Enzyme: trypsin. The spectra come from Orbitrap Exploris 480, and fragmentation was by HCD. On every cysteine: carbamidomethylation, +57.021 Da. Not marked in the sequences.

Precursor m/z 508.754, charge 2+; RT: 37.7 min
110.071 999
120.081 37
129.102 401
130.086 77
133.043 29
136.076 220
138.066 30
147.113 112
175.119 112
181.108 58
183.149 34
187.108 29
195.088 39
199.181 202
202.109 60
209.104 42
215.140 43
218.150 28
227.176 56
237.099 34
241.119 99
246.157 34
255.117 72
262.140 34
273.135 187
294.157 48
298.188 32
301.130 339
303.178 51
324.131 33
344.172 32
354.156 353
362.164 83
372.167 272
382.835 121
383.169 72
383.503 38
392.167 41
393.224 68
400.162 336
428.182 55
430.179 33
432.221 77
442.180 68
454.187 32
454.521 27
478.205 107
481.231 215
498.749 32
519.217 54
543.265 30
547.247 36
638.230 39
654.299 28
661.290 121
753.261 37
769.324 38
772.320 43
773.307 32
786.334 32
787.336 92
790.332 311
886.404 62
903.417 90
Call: LLENDEGAR - near certain, 99%
Mods: none | Molecular formula: C41H69N13O17 | Calculated monoisotopic mass: 1015.4934 Da | Share of listed intensity explained: 17% | Backbone bonds with an ion: 8 of 8 | Observed mass: 1015.493 Da | Order taken from the database: none
Interpreted peaks: y7 = 790.33; a2 = 199.18; y6 = 661.29; y1 = 175.12; y8 = 903.42; y4 = 432.22; b2 = 227.18; y3 = 303.18; y7-H2O = 772.32; y5 = 547.25; y2 = 246.16; y7-NH3 = 773.31